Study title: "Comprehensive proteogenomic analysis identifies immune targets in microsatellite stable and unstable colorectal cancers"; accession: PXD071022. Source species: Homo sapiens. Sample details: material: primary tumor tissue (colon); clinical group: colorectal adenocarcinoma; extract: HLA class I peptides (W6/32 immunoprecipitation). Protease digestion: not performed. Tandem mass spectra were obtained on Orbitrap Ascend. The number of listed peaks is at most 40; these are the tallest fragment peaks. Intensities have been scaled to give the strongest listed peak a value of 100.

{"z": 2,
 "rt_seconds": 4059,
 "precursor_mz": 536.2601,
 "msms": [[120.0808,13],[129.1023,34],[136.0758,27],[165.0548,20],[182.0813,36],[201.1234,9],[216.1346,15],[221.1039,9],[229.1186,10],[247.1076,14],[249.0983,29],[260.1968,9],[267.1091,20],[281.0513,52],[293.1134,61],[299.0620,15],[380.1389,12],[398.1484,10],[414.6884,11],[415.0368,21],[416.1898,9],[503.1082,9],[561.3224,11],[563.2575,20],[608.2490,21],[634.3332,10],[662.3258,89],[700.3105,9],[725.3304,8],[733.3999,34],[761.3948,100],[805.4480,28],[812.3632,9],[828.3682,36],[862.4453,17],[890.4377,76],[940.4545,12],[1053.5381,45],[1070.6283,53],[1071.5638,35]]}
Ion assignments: 120.0808 Imm-F; 136.0758 Imm-Y; 182.0813 y1; 201.1234 int VE-CO; 229.1186 int VE; 293.1134 y2-H2O; 416.1898 b4; 563.2575 b5; 634.3332 a6; 662.3258 b6; 733.3999 a7; 761.3948 b7; 862.4453 a8; 890.4377 b8
Peptide matches:
* SRGDFVVEY (0.99)
Theoretical neutral mass: 1070.5033 Da | Precursor mass error: +2.2 ppm | Intensity explained: 48% | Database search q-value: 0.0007 | Protein's organism: Homo sapiens | Residues the ladder does not order: S1-D4
Looks chimeric with: EHMLDVSKL [z=2] - 260.1968 y2; 267.1091 b2; 398.1484 b3; 561.3224 y5; 725.3304 b6; 805.4480 y7; 812.3632 b7; 940.4545 b8